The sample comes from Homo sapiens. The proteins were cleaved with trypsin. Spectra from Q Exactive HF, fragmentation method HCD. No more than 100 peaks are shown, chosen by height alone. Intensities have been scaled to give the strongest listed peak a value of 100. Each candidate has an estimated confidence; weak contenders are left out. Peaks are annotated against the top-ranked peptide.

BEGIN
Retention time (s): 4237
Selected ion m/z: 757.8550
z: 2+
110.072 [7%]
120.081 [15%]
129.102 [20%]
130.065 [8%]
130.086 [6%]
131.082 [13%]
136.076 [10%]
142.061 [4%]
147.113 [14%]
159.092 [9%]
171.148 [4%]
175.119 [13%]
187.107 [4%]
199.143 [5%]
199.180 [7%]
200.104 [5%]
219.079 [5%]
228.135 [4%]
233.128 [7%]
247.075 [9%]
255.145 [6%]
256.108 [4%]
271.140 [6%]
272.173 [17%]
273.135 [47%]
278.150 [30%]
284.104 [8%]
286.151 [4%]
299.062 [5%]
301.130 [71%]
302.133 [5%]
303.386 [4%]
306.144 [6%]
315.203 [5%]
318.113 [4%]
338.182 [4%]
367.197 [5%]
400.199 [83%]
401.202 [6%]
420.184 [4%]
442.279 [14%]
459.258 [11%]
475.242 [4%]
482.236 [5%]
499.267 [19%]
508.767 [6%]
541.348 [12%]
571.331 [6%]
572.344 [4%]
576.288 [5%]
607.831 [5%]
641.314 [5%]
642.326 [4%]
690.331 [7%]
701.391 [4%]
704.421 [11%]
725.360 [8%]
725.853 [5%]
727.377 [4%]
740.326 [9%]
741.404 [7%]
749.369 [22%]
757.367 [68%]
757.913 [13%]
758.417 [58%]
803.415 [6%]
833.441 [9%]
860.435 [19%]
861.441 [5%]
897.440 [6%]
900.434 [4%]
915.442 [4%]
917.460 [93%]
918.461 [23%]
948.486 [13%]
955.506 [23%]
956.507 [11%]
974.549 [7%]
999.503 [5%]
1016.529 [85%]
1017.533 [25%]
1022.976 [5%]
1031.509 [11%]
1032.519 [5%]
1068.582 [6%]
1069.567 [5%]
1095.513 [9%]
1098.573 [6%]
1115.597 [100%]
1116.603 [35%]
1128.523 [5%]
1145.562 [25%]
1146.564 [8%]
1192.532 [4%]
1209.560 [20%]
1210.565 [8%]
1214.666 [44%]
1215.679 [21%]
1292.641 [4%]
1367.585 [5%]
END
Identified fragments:
mz,ion
120.081,immonium F
131.082,a1
136.076,immonium Y
175.119,y1
255.145,y2-NH3
272.173,y2
278.150,a2
306.144,b2
420.184,b3
442.279,y4
541.348,y5
704.421,y6
725.853,prec-CH4SO++
833.441,y7
948.486,y8
1095.513,y9
1145.562,y10-CH4SO
1146.564,y10-CH4SO 13C
1192.532,y10-NH3
1209.560,y10
1210.565,y10 13C
Peptide: [+57.0215]-TFNM[+15.9949]DEYVGLPR [about even, 60%]